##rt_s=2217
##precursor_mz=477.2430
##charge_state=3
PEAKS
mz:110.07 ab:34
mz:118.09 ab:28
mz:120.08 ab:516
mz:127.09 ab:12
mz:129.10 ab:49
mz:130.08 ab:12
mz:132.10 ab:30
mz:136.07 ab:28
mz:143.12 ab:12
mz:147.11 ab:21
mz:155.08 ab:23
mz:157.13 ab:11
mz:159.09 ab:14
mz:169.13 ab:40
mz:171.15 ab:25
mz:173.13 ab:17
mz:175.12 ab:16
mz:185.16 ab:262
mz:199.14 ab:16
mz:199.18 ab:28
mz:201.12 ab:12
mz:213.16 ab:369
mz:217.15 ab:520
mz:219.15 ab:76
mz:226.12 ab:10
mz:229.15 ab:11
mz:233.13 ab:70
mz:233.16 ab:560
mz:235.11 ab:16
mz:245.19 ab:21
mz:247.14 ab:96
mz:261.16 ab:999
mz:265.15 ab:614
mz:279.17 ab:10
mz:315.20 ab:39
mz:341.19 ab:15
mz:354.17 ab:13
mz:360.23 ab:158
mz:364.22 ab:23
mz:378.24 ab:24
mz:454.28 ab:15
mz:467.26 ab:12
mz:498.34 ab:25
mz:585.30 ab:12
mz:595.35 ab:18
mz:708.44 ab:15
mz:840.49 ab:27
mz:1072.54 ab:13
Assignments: y1 +K at 147.11, y3 +GH at 341.19, y4 +L at 454.28, y10 at 1072.54, y11 2+ +P at 585.30, y1-H2O at 129.10, y1-NH3 at 130.08, a2 at 233.13, imm. H at 110.07, imm. F at 120.08
Match: M[+15.9949]IPGFEDGILGHK
Match probability: 70%
Next best: none

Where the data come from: The study tests how 312 therapeutic compounds affect the metaproteomes of six ex vivo cultured human gut microbiota, looking at functional redundancy and antimicrobial resistance proteins. This deposit holds two label-free runs from the drug-screen plates. Experimental condition: organism: human gut metagenome; material: feces (ex vivo cultured gut microbiota). Digested with trypsin. Acquisition details: instrument Orbitrap Exploris 480, fragmentation HCD.